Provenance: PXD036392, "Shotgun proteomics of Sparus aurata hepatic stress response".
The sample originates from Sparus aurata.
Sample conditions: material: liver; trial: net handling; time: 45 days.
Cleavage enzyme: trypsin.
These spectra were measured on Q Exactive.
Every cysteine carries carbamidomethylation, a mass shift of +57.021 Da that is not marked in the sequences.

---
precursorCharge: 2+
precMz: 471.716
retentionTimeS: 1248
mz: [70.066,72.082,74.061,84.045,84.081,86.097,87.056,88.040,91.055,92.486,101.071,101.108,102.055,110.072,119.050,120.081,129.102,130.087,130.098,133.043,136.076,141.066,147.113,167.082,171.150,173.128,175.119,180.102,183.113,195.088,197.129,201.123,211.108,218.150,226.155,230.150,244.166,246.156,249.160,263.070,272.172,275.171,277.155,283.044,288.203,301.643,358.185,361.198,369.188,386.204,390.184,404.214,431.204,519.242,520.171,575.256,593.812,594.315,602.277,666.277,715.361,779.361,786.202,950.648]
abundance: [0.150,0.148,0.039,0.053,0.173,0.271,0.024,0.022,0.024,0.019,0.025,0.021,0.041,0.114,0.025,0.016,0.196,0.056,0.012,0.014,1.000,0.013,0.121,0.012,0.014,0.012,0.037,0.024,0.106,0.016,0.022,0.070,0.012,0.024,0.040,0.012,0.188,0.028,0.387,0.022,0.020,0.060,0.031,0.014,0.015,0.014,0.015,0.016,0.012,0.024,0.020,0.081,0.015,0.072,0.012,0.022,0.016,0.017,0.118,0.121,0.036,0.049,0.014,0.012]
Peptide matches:
- YLM(ox)DEGAK | high
Formula: C40H63N9O15S
Calculated mass: 941.4164 Da
Cleavages seen: 7 of 7
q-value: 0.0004
Protein: UDP-glucose 6-dehydrogenase (UGDH, A0A671TG35)
Protein's organism: Sparus aurata
Measured neutral mass: 941.417 Da
Peak identities: 84.05 [imm(E-H2O)], 84.08 [imm(K-NH3)], 86.10 [imm(L/I)], 88.04 [imm(D)], 101.11 [imm(K)], 102.06 [imm(E)], 129.10 [y1-H2O], 130.09 [y1-NH3], 136.08 [imm(Y)], 147.11 [y1], 201.12 [y2-NH3], 218.15 [y2], 249.16 [a2], 263.07 [int(M(ox)D)], 275.17 [y3], 277.16 [b2], 358.19 [y7-CH4SO 2+], 386.20 [y4-H2O], 390.18 [y7 2+], 404.21 [y4], 519.24 [y5], 602.28 [y6-CH4SO], 666.28 [y6], 715.36 [y7-CH4SO], 779.36 [y7]